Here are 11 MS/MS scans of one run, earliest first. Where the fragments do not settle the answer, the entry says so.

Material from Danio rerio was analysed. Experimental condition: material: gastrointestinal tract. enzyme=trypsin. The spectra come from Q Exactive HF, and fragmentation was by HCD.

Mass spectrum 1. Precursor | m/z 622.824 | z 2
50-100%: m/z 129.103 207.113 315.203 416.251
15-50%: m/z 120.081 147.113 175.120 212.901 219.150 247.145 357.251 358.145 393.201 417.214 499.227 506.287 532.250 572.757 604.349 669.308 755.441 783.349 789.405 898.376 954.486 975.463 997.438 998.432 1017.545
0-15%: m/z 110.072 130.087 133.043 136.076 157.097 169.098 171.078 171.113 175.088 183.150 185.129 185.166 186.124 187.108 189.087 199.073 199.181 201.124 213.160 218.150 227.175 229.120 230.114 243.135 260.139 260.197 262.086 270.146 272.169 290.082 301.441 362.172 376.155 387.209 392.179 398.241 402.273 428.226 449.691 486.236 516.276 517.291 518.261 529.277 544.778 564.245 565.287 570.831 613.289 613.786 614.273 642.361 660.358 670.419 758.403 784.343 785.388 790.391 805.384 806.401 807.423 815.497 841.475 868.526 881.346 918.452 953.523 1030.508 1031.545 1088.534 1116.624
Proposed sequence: GVIGEESSEPLK [95%]
Peak identities: y1 (147.11), y2 (260.20), y3 (357.25), y6 (660.36), y7 (789.41), y8 (918.45), y9 (975.46), y10++ (544.78), b2 (157.10), y1-NH3 (130.09), a2 (129.10)

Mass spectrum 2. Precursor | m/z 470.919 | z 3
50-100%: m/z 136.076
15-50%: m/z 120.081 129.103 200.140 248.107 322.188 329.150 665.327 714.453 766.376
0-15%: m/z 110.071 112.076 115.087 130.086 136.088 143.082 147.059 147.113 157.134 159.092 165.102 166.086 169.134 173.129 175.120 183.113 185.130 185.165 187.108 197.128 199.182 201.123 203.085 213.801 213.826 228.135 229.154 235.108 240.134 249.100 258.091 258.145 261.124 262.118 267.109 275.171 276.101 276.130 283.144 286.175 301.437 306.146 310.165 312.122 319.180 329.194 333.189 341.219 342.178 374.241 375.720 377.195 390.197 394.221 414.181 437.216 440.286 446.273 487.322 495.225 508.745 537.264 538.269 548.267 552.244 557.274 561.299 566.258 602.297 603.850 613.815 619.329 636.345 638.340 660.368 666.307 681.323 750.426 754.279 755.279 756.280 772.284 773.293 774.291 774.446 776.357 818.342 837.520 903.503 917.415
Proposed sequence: ALLPVVDHATC(+57.02)SK [90%]
Peak identities: y1 (147.11), y4 (495.23), y5 (566.26), y7 (818.34), y8 (917.42), y9++ (508.75), y10++ (557.27), y11++ (613.82), b2 (185.13), y1-H2O (129.10), y1-NH3 (130.09), y10-H2O++ (548.27), a2 (157.13), immonium H (110.07)

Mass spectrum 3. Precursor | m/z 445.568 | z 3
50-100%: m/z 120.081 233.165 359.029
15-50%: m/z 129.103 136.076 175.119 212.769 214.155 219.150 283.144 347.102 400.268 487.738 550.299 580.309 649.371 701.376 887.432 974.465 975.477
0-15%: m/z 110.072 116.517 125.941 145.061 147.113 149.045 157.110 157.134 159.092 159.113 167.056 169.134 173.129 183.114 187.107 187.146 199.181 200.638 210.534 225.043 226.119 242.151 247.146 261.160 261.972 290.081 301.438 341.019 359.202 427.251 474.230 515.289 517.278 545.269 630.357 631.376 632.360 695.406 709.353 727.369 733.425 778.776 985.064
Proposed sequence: LFVSGEWDPKR with an M+1 precursor [99%]
Peak identities: y1 (175.12), y3 (400.27), y3++ (200.64), y4 (515.29), y5 (701.38), y7 (887.43), y8 (974.47), y8++ (487.74), b2 (261.16), y1-H2O (157.11), a2 (233.17), immonium F (120.08), immonium W (159.09), y8 isotope (975.48)

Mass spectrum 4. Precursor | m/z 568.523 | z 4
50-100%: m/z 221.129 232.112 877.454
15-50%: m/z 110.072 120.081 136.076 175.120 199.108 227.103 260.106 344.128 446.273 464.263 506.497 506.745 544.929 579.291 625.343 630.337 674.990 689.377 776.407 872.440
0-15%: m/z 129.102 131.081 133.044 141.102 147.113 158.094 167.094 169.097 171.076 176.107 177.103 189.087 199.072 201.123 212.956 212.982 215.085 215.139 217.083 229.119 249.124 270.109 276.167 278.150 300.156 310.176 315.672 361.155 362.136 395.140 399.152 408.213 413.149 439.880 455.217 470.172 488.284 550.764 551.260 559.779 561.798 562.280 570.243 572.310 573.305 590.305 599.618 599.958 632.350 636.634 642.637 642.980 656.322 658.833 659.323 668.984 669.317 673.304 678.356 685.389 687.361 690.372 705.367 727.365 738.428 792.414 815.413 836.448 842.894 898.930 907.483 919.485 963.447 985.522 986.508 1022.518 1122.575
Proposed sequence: TFPELDDHH(+57.02)HLGHVDAAFR [40%]; alternatively TFPELDDHHH(+57.02)LGHVDAAFR [25%]; alternatively TFPELDDH(+57.02)HHLGHVDAAFR [5%]; alternatively other [30%]
Peak identities for the leading candidate: y1 (175.12), y4 (464.26), y5 (579.29), y6 (678.36), y7 (815.41), y7++ (408.21), y8 (872.44), y9 (985.52), y10 (1122.58), y10++ (561.80), y11++ (658.83), y12++ (727.37), y15++ (898.93), y15+++ (599.62), y16++ (963.45), y16+++ (642.64), y17+++ (674.99), y17++++ (506.50), b2 (249.12), y1-NH3 (158.09), a2 (221.13), int PELD (455.22), int PELDD (570.24), immonium H (110.07), immonium F (120.08), y17++++ isotope (506.75)

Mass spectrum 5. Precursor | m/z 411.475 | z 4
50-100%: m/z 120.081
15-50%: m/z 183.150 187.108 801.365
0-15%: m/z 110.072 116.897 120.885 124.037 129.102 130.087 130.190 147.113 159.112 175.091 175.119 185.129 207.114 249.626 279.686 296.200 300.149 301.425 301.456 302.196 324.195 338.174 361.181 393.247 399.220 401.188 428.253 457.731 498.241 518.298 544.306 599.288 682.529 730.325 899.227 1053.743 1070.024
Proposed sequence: LKEIFPIAMTHADR with an M+1 precursor [98%]
Peak identities: y1 (175.12), y3 (361.18), y4 (498.24), y4++ (249.63), y5 (599.29), y5++ (300.15), y6 (730.33), y7 (801.37), y7++ (401.19), y8++ (457.73), int IA (185.13), int KEIF (518.30), immonium H (110.07), immonium F (120.08)

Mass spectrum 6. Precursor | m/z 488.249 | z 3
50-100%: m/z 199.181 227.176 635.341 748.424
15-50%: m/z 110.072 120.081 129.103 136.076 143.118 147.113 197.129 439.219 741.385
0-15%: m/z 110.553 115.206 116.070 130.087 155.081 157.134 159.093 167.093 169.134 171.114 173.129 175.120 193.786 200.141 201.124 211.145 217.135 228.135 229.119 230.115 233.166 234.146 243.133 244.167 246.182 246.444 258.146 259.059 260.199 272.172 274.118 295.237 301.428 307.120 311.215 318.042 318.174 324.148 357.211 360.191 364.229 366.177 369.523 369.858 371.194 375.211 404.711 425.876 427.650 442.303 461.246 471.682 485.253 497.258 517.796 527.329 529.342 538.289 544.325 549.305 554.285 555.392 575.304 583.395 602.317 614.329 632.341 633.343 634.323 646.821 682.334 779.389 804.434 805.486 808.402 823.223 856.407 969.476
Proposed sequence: VAWHIDPFGH(+57.02)AR [70%]; alternatively other [30%]
Peak identities: y1 (175.12), y4 (497.26), y6 (741.39), y6++ (371.19), y7 (856.41), y8++ (485.25), y9+++ (369.52), y10++ (646.82), y11++ (682.33), b2 (171.11), a2 (143.12), immonium H (110.07), immonium F (120.08), immonium W (159.09), y9+++ isotope (369.86)

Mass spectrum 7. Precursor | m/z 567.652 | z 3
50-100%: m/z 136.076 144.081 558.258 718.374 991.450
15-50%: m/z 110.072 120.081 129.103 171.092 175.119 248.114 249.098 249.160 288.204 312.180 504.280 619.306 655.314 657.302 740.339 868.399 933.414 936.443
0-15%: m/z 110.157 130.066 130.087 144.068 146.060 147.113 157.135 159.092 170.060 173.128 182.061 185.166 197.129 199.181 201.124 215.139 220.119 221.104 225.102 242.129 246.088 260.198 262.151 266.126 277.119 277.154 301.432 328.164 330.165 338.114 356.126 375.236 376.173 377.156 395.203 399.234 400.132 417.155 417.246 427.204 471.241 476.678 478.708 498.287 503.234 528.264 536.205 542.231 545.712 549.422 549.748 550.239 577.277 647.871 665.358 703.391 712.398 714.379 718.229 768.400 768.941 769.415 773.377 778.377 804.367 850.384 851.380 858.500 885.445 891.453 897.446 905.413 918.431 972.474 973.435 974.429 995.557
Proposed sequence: YLESLVHTQQQLIK with an M+1 precursor [65%]; alternatively other [35%]
Peak identities: y1 (147.11), y2 (260.20), y7 (858.50), y8 (995.56), y8++ (498.29), y11++ (647.87), y12++ (712.40), y13++ (768.94), b2 (277.15), y1-H2O (129.10), y1-NH3 (130.09), y12-H2O++ (703.39), b13-H2O++ (768.40), a2 (249.16), immonium H (110.07), immonium Y (136.08)

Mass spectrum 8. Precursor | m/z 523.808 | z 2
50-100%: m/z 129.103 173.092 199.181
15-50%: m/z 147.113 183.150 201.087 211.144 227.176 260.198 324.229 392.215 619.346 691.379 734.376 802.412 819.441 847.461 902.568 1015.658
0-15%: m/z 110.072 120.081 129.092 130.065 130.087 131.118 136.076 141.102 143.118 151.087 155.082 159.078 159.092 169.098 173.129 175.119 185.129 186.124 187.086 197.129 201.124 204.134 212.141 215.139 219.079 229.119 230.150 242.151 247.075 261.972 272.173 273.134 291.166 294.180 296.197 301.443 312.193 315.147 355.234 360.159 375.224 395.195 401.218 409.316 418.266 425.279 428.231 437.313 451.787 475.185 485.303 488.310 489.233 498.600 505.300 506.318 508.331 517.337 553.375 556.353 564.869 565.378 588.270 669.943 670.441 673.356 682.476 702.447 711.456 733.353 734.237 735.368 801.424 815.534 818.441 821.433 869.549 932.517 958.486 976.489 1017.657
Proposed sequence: LLQWITSGK with an M+1 precursor [99%]
Peak identities: y1 (147.11), y2 (204.13), y3 (291.17), y4 (392.22), y5 (505.30), y6 (691.38), y7 (819.44), y8 (932.52), b2 (227.18), b3 (355.23), y1-H2O (129.10), y1-NH3 (130.09), y2-H2O (186.12), y7-H2O (801.42), y7-NH3 (802.41), y7-H2O++ (401.22), a2 (199.18), int LQW (428.23), immonium W (159.09)

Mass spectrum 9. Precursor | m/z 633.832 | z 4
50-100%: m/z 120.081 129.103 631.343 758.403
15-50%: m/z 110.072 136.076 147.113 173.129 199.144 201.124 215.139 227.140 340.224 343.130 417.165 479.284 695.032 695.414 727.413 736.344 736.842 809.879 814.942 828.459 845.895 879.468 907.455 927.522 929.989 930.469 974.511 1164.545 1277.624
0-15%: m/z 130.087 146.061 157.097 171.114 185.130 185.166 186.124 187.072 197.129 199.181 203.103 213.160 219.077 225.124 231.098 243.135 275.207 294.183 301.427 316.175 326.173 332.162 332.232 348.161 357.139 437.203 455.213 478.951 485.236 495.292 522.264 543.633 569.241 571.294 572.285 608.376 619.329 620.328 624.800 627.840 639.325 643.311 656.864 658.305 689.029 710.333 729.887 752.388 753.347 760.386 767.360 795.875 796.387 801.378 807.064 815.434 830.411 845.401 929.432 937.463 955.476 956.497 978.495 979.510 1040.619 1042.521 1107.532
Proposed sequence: LSGN(+0.98)GKDQQLLVLGEAFEPGSDKK with an M+1 precursor [85%]; alternatively other [15%]
Peak identities: y1 (147.11), y2 (275.21), y6 (631.34), y6++ (316.18), y7 (760.39), y8 (907.46), y9 (978.50), y10 (1107.53), y11 (1164.55), y12++ (639.33), b2 (201.12), b8 (801.38), b9 (929.43), b10 (1042.52), b12++ (627.84), y1-H2O (129.10), y1-NH3 (130.09), b12-NH3++ (619.33), a2 (173.13), int PGSD (357.14), int DQQL (485.24), immonium F (120.08)

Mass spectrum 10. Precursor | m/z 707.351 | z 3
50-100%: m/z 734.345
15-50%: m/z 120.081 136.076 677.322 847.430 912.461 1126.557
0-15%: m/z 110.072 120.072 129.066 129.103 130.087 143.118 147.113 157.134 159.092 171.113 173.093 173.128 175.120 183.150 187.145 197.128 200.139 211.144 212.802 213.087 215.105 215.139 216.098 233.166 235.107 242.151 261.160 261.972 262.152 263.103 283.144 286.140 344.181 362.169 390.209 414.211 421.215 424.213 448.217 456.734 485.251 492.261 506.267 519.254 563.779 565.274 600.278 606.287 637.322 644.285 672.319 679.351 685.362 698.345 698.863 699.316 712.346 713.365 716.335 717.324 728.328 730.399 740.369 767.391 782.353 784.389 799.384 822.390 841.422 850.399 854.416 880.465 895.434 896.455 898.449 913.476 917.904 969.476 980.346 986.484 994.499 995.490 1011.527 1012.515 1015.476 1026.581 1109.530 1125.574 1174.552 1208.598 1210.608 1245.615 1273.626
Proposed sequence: LYHADLQAVDFIGASEQSR [99%]
Peak identities: y1 (175.12), y2 (262.15), y3 (390.21), y4 (519.25), y5 (606.29), y6 (677.32), y7 (734.35), y8 (847.43), y8++ (424.21), y9 (994.50), y10 (1109.53), y11 (1208.60), b3 (414.21), b4 (485.25), b5 (600.28), b6 (713.37), b7 (841.42), b7++ (421.22), b8 (912.46), b8++ (456.73), b9 (1011.53), b9++ (506.27), b10 (1126.56), b10++ (563.78), b11 (1273.63), b11++ (637.32), y7-H2O (716.34), y7-NH3 (717.32), b8-NH3 (895.43), b8-NH3++ (448.22), int GA (129.07), int AV-CO (143.12), int AV (171.11), int VD (215.11), int QS (216.10), int FI-CO (233.17), int DF-CO (235.11), int LQ (242.15), int FI (261.16), int DF (263.10), int AVD (286.14), int VDF (362.17), immonium H (110.07), immonium F (120.08), immonium Y (136.08)

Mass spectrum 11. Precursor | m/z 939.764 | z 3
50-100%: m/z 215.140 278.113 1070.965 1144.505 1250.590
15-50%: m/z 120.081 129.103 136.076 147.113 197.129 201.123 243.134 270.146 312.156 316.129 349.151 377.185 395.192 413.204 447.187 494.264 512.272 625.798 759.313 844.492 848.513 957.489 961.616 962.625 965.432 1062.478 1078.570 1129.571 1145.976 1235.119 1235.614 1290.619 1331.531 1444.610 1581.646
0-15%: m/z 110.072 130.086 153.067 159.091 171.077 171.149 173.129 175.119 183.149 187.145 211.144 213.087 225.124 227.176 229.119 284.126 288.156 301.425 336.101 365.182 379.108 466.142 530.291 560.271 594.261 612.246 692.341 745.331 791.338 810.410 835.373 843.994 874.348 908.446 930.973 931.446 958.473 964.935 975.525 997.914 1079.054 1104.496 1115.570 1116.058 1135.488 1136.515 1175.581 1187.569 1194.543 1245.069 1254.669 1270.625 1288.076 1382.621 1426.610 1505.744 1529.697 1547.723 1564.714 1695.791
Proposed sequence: EISTVFPDAYIHLGGDEVDFSC(+57.02)W(+31.99)K [90%]
Peak identities: y1 (147.11), y2 (365.18), y4 (612.25), y5 (759.31), y6 (874.35), y11 (1331.53), y12 (1444.61), y13 (1581.65), y13++ (791.34), y16++ (964.94), y18++ (1070.97), y19++ (1144.51), y22++ (1288.08), b2 (243.13), b5 (530.29), y1-H2O (129.10), y1-NH3 (130.09), y12-H2O (1426.61), y19-H2O++ (1135.49), b2-H2O (225.12), b3-H2O (312.16), b4-H2O (413.20), b5-H2O (512.27), a2 (215.14), int STV-H2O (270.15), int PDA (284.13), int STV (288.16), int PDAY (447.19), int SC(+57.02)W(+31.99) (466.14), int PDAYI (560.27), immonium H (110.07), immonium F (120.08), immonium Y (136.08), immonium W (159.09), y16++ isotope (965.43)